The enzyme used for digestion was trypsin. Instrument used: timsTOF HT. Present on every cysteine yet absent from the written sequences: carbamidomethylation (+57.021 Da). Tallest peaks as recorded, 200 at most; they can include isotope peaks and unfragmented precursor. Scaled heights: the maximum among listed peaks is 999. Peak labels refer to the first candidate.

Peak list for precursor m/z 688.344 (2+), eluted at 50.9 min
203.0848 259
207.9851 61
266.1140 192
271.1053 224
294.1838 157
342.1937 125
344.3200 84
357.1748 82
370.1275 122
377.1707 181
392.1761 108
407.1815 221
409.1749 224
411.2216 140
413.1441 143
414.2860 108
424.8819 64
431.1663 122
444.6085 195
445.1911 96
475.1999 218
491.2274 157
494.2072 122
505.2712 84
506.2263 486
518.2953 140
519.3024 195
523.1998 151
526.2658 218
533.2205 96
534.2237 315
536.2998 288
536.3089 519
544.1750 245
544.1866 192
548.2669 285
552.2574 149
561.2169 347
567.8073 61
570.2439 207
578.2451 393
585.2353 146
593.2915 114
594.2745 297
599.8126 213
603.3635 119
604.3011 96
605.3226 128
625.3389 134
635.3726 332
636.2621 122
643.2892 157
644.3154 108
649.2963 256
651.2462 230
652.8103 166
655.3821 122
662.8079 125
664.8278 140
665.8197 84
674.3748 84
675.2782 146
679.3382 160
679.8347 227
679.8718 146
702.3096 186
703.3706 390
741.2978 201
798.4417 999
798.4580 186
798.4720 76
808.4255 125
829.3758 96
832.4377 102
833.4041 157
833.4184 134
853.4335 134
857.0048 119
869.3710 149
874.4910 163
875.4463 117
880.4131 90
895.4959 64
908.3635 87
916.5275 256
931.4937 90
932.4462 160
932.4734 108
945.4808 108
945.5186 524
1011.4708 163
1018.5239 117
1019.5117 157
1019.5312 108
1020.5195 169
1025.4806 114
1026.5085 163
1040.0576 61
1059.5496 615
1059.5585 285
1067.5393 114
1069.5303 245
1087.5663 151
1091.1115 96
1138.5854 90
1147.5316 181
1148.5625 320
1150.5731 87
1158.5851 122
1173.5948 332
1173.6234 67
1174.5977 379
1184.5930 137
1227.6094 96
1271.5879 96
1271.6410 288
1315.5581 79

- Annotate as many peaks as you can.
  294.1838,y2
536.3089,y4
635.3726,y5
798.4417,y6
945.5186,y7
1059.5496,y8
1173.5948,y9
652.8103,y10^2
203.0848,b2
431.1663,b4
578.2451,b5
741.2978,b6
518.2953,y4-H2O
644.3154,y10-NH3^2
561.2169,b5-NH3
679.3382,precursor-H2O^2
679.8347,precursor-NH3^2
1174.5977,y9 13C

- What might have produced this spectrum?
  AMNNFYVELFK - 99%

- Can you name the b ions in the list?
  b2, b4, b5 and b6.